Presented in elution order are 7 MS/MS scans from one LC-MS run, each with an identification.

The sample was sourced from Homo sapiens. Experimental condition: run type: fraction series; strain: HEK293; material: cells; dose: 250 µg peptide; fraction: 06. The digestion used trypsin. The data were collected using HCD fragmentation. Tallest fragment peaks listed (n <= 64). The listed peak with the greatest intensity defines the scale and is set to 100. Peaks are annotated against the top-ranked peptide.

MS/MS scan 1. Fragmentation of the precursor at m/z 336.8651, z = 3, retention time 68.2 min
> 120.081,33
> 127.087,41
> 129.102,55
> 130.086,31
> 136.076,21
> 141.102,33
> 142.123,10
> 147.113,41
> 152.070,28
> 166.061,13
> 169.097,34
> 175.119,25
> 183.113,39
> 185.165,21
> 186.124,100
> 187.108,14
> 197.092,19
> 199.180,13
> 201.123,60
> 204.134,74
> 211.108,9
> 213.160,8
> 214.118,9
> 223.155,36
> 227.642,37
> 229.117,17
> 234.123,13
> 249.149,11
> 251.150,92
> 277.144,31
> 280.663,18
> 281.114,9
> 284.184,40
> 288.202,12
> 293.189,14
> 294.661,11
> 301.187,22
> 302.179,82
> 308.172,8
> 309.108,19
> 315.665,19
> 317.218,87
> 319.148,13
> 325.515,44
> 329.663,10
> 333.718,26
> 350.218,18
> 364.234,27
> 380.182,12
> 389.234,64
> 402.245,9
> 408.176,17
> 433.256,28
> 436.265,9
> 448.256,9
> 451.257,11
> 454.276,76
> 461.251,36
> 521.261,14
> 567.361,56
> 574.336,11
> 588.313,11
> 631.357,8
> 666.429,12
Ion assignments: 147.113 (y1 +K), 204.134 (y2 +G), 317.218 (y3 +L), 454.276 (y4 +H), 227.642 (y4++), 567.361 (y5 +L), 284.184 (y5++), 666.429 (y6 +V), 333.718 (y6++), 214.118 (b2 +NV), 129.102 (y1-H2O), 130.086 (y1-NH3), 187.108 (y2-NH3), 436.265 (y4-H2O), 389.234 (y7-H2O++), 197.092 (b2-NH3), 186.124 (a2), 308.172 (HLG internal), 350.218 (VLH internal), 364.234 (LHL internal)
Ranked matches:
* NVEVLHLGK (99%)
Monoisotopic mass: 1007.5764 Da; Bond coverage: 7 of 8; Stretches of unproven order: N1-V2

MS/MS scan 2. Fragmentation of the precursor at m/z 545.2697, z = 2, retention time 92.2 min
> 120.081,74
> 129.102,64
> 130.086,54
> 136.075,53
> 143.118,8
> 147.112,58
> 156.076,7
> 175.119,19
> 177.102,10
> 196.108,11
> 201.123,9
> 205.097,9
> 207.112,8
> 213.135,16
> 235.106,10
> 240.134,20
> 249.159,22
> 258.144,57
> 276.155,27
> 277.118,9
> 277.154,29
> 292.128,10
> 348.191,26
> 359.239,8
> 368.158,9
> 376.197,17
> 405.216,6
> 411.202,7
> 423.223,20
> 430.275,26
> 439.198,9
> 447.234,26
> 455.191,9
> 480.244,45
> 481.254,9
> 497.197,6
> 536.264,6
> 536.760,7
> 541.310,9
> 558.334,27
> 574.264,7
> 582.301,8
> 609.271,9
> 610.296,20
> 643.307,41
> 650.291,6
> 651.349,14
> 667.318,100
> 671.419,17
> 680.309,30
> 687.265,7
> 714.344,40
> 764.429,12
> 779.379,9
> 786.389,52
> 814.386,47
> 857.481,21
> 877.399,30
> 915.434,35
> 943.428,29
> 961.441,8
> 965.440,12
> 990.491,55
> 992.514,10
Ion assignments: 147.112 (y1 +K), 276.155 (y2 +E), 423.223 (y3 +F), 480.244 (y4 +G), 643.307 (y5 +Y), 714.344 (y6 +A), 877.399 (y7 +Y), 990.491 (y8 +I), 129.102 (y1-H2O), 130.086 (y1-NH3), 258.144 (y2-H2O), 405.216 (y3-H2O), 348.191 (a3), 536.264 (parent-H2O++), 177.102 (GF-CO internal), 205.097 (GF internal), 207.112 (YA-CO internal), 235.106 (YA internal), 249.159 (IY-CO internal), 277.118 (FE internal), 277.154 (IY internal), 292.128 (AYG internal), 368.158 (YGF internal), 439.198 (AYGF internal), 455.191 (YAYG internal), 120.081 (imm F), 136.075 (imm Y)
Ranked matches:
* (ac)-GIYAYGFEK (90%)
Monoisotopic mass: 1088.5179 Da; Bond coverage: 8 of 8; Stretches of unproven order: none

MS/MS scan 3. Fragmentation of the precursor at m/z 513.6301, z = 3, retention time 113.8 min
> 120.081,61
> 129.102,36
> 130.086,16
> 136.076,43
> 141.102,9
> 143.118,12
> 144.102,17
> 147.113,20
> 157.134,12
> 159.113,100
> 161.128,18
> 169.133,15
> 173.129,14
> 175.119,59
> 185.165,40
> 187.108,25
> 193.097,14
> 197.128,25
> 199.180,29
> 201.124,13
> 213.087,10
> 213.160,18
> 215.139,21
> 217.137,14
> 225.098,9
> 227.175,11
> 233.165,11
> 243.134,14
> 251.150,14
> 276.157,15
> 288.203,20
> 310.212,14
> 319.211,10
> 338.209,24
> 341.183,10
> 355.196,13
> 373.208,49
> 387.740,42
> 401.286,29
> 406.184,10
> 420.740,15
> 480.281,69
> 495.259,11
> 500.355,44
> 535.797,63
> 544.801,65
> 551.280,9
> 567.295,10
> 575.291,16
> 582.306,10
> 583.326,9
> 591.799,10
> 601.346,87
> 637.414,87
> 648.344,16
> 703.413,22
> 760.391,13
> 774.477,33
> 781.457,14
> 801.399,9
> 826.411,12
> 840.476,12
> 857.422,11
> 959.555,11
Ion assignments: 175.119 (y1 +R), 288.203 (y2 +L), 401.286 (y3 +I), 500.355 (y4 +V), 637.414 (y5 +H), 319.211 (y5++), 774.477 (y6 +H), 387.740 (y6++), 959.555 (y8 +GQ), 480.281 (y8++), 544.801 (y9++ +E), 601.346 (y10++ +L), 338.209 (b3 +(pyro)-QLI), 535.797 (y9-H2O++), 197.128 (a2), 310.212 (a3), 185.165 (VI-CO internal), 199.180 (LI-CO internal), 213.160 (VI internal), 215.139 (LE-CO internal), 227.175 (LI internal), 243.134 (LE internal)
Ranked matches:
* (pyro)-QLILEGQHHVILR (99%)
Monoisotopic mass: 1537.8729 Da; Bond coverage: 9 of 12; Stretches of unproven order: Q1-I3, G6-Q7

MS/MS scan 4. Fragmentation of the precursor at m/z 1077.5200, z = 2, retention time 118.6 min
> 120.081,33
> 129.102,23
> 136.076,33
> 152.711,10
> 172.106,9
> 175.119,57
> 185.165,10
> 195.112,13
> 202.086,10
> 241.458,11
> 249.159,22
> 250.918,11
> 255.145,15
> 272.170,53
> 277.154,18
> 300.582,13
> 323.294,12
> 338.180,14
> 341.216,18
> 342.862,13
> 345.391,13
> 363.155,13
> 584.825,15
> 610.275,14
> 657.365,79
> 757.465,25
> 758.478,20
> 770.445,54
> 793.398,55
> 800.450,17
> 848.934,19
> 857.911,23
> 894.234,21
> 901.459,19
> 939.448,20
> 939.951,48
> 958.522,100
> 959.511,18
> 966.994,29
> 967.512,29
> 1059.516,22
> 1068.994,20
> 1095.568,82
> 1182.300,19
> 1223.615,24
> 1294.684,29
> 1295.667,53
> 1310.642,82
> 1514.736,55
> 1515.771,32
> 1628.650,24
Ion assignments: 175.119 (y1 +R), 272.170 (y2 +P), 657.365 (y6), 770.445 (y7 +I), 958.522 (y9 +GM), 1095.568 (y10 +H), 1223.615 (y11 +Q), 1310.642 (y12 +S), 1514.736 (y14 +GF), 793.398 (y15++ +A), 857.911 (y16++ +E), 939.448 (y17++ +Y), 277.154 (b2 +YL), 255.145 (y2-NH3), 249.159 (a2), 1068.994 (parent-NH3++), 120.081 (imm F), 136.076 (imm Y)
Ranked matches:
* YLYEAGFSQHGMIGVTQPR (99%)
Monoisotopic mass: 2153.0364 Da; Bond coverage: 12 of 18; Stretches of unproven order: Y1-L2, G6-F7, G11-M12, G14-Q17

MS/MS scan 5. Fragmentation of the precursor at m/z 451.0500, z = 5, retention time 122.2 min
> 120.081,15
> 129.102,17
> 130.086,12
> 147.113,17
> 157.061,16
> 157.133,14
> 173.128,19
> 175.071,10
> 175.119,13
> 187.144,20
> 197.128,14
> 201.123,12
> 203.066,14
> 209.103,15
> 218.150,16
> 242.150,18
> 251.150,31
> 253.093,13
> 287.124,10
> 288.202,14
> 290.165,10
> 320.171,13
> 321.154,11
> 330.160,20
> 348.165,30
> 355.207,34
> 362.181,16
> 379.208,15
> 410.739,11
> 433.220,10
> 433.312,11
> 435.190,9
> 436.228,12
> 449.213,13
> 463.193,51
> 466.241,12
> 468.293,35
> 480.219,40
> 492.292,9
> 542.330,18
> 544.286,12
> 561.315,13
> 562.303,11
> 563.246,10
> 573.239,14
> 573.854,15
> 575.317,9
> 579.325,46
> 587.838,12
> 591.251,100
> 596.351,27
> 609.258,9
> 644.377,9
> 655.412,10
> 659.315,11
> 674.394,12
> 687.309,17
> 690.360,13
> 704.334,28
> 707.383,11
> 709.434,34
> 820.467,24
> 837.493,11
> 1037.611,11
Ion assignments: 147.113 (y1 +K), 218.150 (y2 +A), 355.207 (y3 +H), 468.293 (y4 +L), 596.351 (y5 +Q), 709.434 (y6 +L), 837.493 (y7 +Q), 1037.611 (y9 +SI), 587.838 (y10++ +H), 644.377 (y11++ +L), 609.258 (b5), 707.383 (b12++), 129.102 (y1-H2O), 130.086 (y1-NH3), 579.325 (y5-NH3), 290.165 (y5-NH3++), 820.467 (y7-NH3), 410.739 (y7-NH3++), 348.165 (b3-H2O), 463.193 (b4-H2O), 591.251 (b5-H2O), 704.334 (b6-H2O), 201.123 (a2), 209.103 (HA internal), 242.150 (QL internal), 251.150 (LH internal), 253.093 (HD internal), 379.208 (QLH internal), 466.241 (QLHS internal), 480.219 (VHDQ internal), 492.292 (LQLH internal)
Ranked matches:
* EVHDQLLQLHSIQLQLHAK selected as M+1 (85%)
* EVHDQLLQ(deam)LHSIQLQLHAK (5%)
Monoisotopic mass: 2249.2280 Da; Bond coverage: 11 of 18; Stretches of unproven order: E1-Q5, L6-Q8, S11-I12

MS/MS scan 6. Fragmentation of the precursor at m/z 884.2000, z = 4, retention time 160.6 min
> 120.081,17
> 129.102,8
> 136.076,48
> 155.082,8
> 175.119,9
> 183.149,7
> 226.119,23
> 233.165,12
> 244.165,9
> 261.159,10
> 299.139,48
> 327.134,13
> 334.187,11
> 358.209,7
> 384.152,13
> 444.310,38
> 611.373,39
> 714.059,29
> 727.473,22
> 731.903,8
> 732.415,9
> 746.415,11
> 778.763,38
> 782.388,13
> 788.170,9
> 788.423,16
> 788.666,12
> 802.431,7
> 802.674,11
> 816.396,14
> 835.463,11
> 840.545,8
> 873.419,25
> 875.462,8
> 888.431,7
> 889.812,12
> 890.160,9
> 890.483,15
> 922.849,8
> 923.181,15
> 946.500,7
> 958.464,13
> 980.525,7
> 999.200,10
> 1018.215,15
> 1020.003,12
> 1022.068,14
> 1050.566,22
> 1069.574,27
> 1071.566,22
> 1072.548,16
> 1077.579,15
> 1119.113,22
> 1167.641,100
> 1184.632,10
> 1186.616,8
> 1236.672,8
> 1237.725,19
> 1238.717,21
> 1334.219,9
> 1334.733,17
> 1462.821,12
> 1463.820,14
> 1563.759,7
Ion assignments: 175.119 (y1 +R), 980.525 (y8), 1077.579 (y9 +P), 835.463 (y14++), 1022.068 (y17++ +PLY), 714.059 (y18+++ +P), 1119.113 (y19++ +P), 746.415 (y19+++), 1167.641 (y20++ +P), 778.763 (y20+++), 1334.219 (y23++ +PVH), 889.812 (y23+++), 922.849 (y24+++ +V), 999.200 (y27+++ +GGD), 1018.215 (y28+++ +G), 1050.566 (y29+++ +P), 788.170 (y29++++), 1069.574 (y30+++ +G), 802.431 (y30++++), 327.134 (b2 +YY), 384.152 (b3 +G), 299.139 (a2), 155.082 (GP internal), 226.119 (PQ internal), 334.187 (PVH internal), 136.076 (imm Y), 788.423 (y29++++ isotope), 923.181 (y24+++ isotope)
Ranked matches:
* YYGPGGGDVPVHPPPPLYPLRPEPPQPPISWR selected as M+1 (90%)
Monoisotopic mass: 3531.8092 Da; Bond coverage: 14 of 31; Stretches of unproven order: G6-D8, P10-H12, P16-Y18, P19-E23, P25-W31

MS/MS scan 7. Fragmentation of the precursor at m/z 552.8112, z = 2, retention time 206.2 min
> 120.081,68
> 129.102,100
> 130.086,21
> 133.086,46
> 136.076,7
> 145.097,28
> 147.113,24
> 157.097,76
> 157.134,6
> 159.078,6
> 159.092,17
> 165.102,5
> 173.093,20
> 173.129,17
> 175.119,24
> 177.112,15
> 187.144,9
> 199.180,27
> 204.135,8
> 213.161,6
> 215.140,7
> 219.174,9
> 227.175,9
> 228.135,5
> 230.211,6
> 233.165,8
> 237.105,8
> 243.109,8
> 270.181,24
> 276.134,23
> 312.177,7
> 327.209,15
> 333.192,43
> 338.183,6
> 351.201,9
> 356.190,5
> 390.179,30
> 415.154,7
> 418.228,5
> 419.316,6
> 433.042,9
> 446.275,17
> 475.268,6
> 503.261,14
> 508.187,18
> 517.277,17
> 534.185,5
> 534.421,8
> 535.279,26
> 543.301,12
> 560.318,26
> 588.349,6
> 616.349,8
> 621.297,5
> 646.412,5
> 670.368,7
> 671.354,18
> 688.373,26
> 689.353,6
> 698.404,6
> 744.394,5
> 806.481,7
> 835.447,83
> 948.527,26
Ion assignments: 147.113 (y1 +K), 333.192 (y2 +W), 446.275 (y3 +L), 560.318 (y4 +N), 688.373 (y5 +Q), 835.447 (y6 +F), 418.228 (y6++), 948.527 (y7 +L), 157.097 (b1 +(carb)-L), 270.181 (b2 +L), 130.086 (y1-NH3), 671.354 (y5-NH3), 129.102 (a1), 228.135 (NL internal), 243.109 (QN internal), 276.134 (FQ internal), 356.190 (QNL internal), 390.179 (FQN internal), 503.261 (LFQN internal), 120.081 (imm F), 159.092 (imm W)
Ranked matches:
* (carb)-LLFQNLWK (99%)
Monoisotopic mass: 1103.6128 Da; Bond coverage: 7 of 7; Stretches of unproven order: none